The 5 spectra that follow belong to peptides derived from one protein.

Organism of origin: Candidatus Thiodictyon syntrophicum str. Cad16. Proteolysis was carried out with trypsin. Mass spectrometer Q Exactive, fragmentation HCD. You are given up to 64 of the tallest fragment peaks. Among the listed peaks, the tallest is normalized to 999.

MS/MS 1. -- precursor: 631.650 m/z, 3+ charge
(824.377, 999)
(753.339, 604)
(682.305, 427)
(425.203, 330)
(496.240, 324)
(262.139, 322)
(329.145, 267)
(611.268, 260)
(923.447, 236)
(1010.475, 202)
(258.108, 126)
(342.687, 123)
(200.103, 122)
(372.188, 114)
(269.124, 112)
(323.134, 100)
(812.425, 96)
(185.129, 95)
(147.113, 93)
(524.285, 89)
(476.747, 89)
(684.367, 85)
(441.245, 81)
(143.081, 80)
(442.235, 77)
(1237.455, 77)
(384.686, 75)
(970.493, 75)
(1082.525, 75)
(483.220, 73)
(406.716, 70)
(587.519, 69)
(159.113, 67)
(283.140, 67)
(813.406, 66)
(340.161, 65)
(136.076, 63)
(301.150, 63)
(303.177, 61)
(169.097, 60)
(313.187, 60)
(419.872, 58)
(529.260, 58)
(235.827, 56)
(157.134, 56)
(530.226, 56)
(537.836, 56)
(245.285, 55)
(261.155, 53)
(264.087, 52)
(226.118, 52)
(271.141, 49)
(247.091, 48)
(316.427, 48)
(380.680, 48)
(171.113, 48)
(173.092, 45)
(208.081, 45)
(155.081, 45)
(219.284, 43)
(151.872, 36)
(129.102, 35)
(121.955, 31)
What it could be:
  LAQGATAAQASVAAADAYDK - very high, 99%
Fragment ions:
147.113	y1
262.139	y2
425.203	y3
496.240	y4
611.268	y5
682.305	y6
753.339	y7
824.377	y8
923.447	y9
1010.475	y10
185.129	b2
313.187	b3
441.245	b5
684.367	b8
812.425	b9
970.493	b11
129.102	y1-18
524.285	b6-18
157.134	a2
143.081	int. AA
155.081	int. AT-18
171.113	int. VA
173.092	int. AT
200.103	int. AQ
258.108	int. AAD
271.141	int. AAQ
301.150	int. GATA
329.145	int. AAAD
372.188	int. TAAQ
136.076	imm Y

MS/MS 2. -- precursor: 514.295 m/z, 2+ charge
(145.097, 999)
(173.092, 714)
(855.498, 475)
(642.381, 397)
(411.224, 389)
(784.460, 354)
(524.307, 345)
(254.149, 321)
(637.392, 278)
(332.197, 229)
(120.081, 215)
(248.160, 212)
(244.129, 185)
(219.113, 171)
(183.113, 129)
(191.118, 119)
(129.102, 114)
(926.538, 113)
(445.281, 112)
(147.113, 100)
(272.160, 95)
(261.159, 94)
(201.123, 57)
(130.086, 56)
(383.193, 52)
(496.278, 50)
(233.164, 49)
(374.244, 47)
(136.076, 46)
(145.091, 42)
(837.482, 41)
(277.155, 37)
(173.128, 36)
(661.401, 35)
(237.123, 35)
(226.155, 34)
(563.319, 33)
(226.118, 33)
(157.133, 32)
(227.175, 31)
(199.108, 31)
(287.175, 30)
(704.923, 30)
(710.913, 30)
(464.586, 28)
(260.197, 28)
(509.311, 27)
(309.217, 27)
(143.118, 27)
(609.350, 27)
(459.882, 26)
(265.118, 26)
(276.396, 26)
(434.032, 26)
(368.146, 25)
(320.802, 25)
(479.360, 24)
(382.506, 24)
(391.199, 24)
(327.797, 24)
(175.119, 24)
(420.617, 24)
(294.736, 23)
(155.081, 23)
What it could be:
  TAAFLLYTK - very high, 99%
Fragment ions:
147.113	y1
248.160	y2
411.224	y3
524.307	y4
637.392	y5
784.460	y6
855.498	y7
926.538	y8
173.092	b2
244.129	b3
391.199	b4
129.102	y1-18
130.086	y1-17
837.482	y7-18
155.081	b2-18
226.118	b3-18
145.097	a2
191.118	int. AF-28
219.113	int. AF
227.175	int. LL
233.164	int. FL-28
237.123	int. YT-28
261.159	int. FL
265.118	int. YT
277.155	int. LY
332.197	int. AFL
374.244	int. FLL
445.281	int. AFLL
120.081	imm F
136.076	imm Y

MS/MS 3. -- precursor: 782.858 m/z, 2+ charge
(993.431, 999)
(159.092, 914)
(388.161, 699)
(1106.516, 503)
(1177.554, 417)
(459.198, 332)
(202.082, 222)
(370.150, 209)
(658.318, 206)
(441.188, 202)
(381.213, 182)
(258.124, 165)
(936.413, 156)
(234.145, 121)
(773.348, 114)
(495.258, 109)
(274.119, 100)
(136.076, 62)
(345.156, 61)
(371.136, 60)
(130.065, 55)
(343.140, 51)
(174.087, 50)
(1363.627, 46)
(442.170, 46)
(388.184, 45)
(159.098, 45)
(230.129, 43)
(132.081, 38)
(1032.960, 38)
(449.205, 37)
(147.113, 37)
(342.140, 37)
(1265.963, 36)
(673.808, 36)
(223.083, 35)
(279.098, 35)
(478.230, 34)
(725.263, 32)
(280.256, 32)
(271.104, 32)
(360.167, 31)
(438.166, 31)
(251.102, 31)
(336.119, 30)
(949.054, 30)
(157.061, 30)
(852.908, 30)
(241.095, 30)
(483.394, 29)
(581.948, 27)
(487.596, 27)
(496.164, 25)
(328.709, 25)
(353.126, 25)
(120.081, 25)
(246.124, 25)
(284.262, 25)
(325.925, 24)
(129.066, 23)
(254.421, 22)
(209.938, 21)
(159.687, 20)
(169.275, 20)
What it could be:
  NSWAIGYDYNFSK - very high, 99%
Fragment ions:
147.113	y1
234.145	y2
381.213	y3
495.258	y4
658.318	y5
773.348	y6
936.413	y7
993.431	y8
1106.516	y9
1177.554	y10
1363.627	y11
202.082	b2
388.161	b3
459.198	b4
478.230	y4-17
673.808	y11-17(2+)
370.150	b3-18
371.136	b3-17
441.188	b4-18
442.170	b4-17
174.087	a2
360.167	a3
230.129	int. WA-28
246.124	int. SW-28
251.102	int. YD-28
258.124	int. WA
274.119	int. SW
279.098	int. YD
336.119	int. GYD
345.156	int. SWA
449.205	int. IGYD
120.081	imm F
136.076	imm Y
159.092	imm W

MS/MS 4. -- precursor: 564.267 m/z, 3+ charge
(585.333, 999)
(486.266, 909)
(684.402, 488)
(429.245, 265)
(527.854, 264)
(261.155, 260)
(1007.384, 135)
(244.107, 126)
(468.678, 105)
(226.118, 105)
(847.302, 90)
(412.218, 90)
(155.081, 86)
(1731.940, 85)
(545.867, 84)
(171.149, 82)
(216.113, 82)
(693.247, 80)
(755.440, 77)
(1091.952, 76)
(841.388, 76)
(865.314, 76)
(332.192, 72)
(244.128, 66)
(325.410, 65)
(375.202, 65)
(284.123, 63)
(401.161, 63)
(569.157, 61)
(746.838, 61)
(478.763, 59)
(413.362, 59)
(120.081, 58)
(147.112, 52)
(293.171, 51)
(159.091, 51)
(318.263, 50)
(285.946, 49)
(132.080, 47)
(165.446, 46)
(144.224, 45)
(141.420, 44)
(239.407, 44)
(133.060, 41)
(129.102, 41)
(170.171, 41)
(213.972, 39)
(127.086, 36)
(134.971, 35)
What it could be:
  GWGM[+15.9949]DTSNAAVVGPANK - very high, 99%
Fragment ions:
147.112	y1
261.155	y2
332.192	y3
429.245	y4
486.266	y5
585.333	y6
293.171	y6(2+)
684.402	y7
755.440	y8
244.107	b2
865.314	b8
1007.384	b10
129.102	y1-18
244.128	y2-17
412.218	y4-17
847.302	b8-18
216.113	a2
127.086	int. GP-28
155.081	int. GP
226.118	int. GPA
159.091	imm W

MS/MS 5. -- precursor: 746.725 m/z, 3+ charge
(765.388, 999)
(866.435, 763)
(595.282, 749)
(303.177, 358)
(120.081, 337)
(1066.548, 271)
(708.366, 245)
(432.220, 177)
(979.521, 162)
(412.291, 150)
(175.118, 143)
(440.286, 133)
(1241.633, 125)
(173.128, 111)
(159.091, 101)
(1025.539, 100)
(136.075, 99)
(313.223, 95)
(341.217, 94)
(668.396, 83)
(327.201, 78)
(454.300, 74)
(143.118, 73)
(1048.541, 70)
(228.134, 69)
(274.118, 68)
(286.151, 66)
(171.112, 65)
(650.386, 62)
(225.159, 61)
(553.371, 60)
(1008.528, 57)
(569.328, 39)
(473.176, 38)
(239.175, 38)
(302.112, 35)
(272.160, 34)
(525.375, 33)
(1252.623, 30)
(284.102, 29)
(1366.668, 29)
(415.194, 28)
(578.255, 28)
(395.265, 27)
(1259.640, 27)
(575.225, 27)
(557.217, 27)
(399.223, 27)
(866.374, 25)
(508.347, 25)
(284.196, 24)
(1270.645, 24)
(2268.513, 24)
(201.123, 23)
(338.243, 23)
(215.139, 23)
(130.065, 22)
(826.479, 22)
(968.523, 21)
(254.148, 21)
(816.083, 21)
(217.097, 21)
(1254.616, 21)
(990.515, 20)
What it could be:
  VGLGLLDWNGFSLTGIYEQR - very high, 99%
Fragment ions:
175.118	y1
303.177	y2
432.220	y3
595.282	y4
708.366	y5
765.388	y6
866.435	y7
979.521	y8
1066.548	y9
1270.645	y11
327.201	b4
440.286	b5
553.371	b6
668.396	b7
968.523	b9
1025.539	b10
1259.640	b12
286.151	y2-17
415.194	y3-17
578.255	y4-17
1048.541	y9-18
1252.623	y11-18
1366.668	y12-18
650.386	b7-18
1241.633	b12-18
412.291	a5
525.375	a6
143.118	int. GL-28
171.112	int. GL
173.128	int. SL-28
201.123	int. SL
215.139	int. LT
228.134	int. GLG
254.148	int. LTG-18
272.160	int. LTG
274.118	int. DW-28
284.196	int. LGL
302.112	int. DW
341.217	int. GLGL
399.223	int. GLLD
473.176	int. DWNG
120.081	imm F
136.075	imm Y
159.091	imm W

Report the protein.
Porin domain-containing protein (THSYN_28225, A0A2K8UHC5).

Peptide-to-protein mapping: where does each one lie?
LAQGATAAQASVAAADAYDK (111-130), GWGMDTSNAAVVGPANK (219-235), VGLGLLDWNGFSLTGIYEQR (428-447), NSWAIGYDYNFSK (520-532), TAAFLLYTK (534-542).

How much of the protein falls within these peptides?
Residues covered: 79; residues in the protein: 563; coverage: 14%.